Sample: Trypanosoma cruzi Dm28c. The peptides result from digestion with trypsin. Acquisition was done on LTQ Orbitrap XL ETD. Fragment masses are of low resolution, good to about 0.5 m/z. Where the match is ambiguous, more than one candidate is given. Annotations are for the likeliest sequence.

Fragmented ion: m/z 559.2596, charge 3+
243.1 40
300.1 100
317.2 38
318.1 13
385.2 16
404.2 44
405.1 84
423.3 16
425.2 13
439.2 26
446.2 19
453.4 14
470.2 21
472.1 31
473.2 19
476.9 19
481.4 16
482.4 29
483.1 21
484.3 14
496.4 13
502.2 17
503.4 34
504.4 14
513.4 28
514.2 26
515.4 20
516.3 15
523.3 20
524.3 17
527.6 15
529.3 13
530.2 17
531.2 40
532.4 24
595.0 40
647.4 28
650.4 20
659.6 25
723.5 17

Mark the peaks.
y_4 at 404.2, y_5 +V at 503.4, y_6 +F at 650.4, y_9^2 +HES at 502.2, y_11^2 +NA at 595.0, y_12^2 +E at 659.6, y_13^2 +Q at 723.5, b_8^2 or b_4-H2O at 470.2, y_5 13C at 504.4

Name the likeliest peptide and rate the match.
#1 ETQENAHESFVASAR	99%

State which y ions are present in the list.
y4, y5, y6, y9, y11, y12 and y13.

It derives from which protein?
Uncharacterized protein (TCDM_00468, V5BBR9), residues 205 to 219.

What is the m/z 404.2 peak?
You are looking at y_4 at m/z 404.2, which corresponds to the last 4 residues (ASAR), charge 1+.